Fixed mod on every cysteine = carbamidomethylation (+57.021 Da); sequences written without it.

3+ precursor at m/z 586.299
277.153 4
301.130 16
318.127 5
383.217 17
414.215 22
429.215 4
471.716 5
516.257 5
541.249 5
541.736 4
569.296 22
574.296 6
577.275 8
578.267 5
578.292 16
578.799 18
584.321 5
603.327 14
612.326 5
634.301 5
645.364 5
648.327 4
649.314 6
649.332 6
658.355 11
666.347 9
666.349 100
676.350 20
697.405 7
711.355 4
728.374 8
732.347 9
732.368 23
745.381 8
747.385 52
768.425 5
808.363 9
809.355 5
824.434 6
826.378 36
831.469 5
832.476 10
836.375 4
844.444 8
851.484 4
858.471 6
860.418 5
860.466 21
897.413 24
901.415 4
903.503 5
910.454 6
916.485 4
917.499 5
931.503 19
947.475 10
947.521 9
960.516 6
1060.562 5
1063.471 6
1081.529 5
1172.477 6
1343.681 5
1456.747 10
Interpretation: YHIYVALACPWAHR, 65%; YHLYVALACPWAHR, 35%
The I/L forms fit the peaks equally well.
Precursor neutral mass: 1755.875 Da
Fragment assignments, taking the likeliest candidate:
mz,ion
277.153,int IY
301.130,b2
383.217,y3
414.215,b3
569.296,y4
577.275,b4
649.314,y5-NH3
666.347,y5
676.350,b5
747.385,b6
809.355,y6-NH3
826.378,y6
832.476,a7
860.466,b7
897.413,y7
903.503,a8
931.503,b8
1081.529,y9
1343.681,y11
1456.747,y12

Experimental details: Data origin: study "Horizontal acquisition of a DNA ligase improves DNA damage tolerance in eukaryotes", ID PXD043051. Sample: Adineta vaga. Enzyme: trypsin. Source instrument: timsTOF Pro.